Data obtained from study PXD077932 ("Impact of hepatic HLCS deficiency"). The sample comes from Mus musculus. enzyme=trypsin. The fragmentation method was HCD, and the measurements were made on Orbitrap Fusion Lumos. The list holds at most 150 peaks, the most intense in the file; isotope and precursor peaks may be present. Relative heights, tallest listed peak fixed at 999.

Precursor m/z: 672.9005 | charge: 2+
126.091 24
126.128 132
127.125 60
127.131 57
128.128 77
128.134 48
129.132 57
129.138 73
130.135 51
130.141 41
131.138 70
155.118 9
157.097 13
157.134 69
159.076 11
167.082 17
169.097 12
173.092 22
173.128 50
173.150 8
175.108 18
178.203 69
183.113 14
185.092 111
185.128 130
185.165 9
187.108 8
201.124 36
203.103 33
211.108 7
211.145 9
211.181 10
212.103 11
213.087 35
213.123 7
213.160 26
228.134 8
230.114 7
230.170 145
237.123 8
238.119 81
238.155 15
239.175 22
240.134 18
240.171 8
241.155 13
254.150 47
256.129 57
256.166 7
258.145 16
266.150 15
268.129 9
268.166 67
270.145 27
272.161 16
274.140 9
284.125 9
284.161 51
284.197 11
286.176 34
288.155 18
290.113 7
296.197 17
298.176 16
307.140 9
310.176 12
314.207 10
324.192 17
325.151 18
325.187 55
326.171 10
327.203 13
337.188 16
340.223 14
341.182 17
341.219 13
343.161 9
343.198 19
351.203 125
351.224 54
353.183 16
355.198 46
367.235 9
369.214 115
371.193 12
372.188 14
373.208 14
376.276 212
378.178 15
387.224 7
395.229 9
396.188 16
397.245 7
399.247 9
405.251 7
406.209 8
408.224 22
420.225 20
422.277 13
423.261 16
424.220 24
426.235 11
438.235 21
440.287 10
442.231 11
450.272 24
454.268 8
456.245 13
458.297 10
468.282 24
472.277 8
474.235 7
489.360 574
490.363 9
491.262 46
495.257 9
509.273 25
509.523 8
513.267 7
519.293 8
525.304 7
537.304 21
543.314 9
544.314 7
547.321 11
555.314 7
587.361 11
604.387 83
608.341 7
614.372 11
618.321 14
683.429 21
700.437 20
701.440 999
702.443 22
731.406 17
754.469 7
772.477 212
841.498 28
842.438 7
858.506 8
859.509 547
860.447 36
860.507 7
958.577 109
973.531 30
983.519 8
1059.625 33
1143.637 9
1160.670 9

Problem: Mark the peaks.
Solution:
ion	m/z
reporter ion	126.128
reporter ion	127.125
reporter ion	127.131
reporter ion	128.128
reporter ion	128.134
reporter ion	129.132
reporter ion	129.138
reporter ion	130.135
reporter ion	130.141
reporter ion	131.138
a2	157.134
int. SA	159.076
int. AP	169.097
int. AT	173.092
int. TV-CO	173.128
int. TT-CO	175.108
int. TV-H2O	183.113
int. PD-CO	185.092
b2	185.128
int. VS	187.108
int. TV	201.124
int. TT	203.103
int. PD	213.087
cleaved tag	230.170
int. SAP-H2O	238.119
int. VSA-H2O	240.134
int. SAP	256.129
int. VSA	258.145
b3-H2O	268.166
int. TVS-H2O	270.145
int. ATT	274.140
int. APD	284.125
b3	286.176
int. TVS	288.155
int. PDL	326.171
int. VSAP	355.198
b4-H2O	369.214
int. ATTV	373.208
y1	376.276
b4	387.224
b5-H2O	468.282
y2	489.360
y2 M+1	490.363
b6-H2O	555.314
y3-NH3	587.361
y3	604.387
y4-H2O	683.429
y4	701.440
y4 M+1	702.443
y5-H2O	754.469
y5	772.477
y6-H2O	841.498
y6	859.509
y6 M+1	860.507
y7	958.577
y8	1059.625
y9-NH3	1143.637
y9	1160.670

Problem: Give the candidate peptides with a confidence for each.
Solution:
#1 LATTVSAPDLK(+229.16): firm

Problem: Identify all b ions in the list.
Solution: b2, b3 and b4.